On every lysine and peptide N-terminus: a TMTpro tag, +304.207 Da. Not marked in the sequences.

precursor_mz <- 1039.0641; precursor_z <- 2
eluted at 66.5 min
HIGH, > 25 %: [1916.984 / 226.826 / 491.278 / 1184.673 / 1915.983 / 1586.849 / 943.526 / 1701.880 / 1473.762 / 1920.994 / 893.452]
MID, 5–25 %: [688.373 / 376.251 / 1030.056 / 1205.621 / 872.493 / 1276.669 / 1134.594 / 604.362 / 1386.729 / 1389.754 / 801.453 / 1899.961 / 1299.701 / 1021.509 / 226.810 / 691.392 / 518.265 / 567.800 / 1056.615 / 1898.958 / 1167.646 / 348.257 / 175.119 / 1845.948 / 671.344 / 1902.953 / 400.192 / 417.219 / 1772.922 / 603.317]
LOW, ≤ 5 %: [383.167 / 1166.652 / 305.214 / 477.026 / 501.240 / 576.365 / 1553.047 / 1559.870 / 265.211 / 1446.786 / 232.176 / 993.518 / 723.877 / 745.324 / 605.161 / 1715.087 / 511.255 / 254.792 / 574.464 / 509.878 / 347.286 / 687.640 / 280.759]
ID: ADISSDQIAAIGITNQR
Estimated probability: 0.99
Modified residues: only the fixed ones
Intensity explained: 63%
Cleavages seen: 15 of 16
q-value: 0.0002
Measured neutral mass: 2076.114 Da
Order taken from the database: N15-Q16
Fragment annotation: {"175.119": "y1", "305.214": "intact tag", "348.257": "a1", "376.251": "b1", "400.192": "y3-NH3", "417.219": "y3", "491.278": "b2", "501.240": "y4-NH3", "518.265": "y4", "576.365": "a3", "604.362": "b3", "671.344": "y6-NH3", "688.373": "y6", "691.392": "b4", "801.453": "y7", "872.493": "y8", "893.452": "b6", "943.526": "y9", "993.518": "a7", "1021.509": "b7", "1030.056": "parent-H2O 2+", "1056.615": "y10", "1134.594": "b8", "1166.652": "y11-H2O", "1167.646": "y11-NH3", "1184.673": "y11", "1205.621": "b9", "1276.669": "b10", "1299.701": "y12", "1386.729": "y13", "1389.754": "b11", "1446.786": "b12", "1473.762": "y14", "1559.870": "b13", "1586.849": "y15", "1701.880": "y16"}

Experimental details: The digest was prepared with trypsin. Acquisition was done on Orbitrap Fusion Lumos.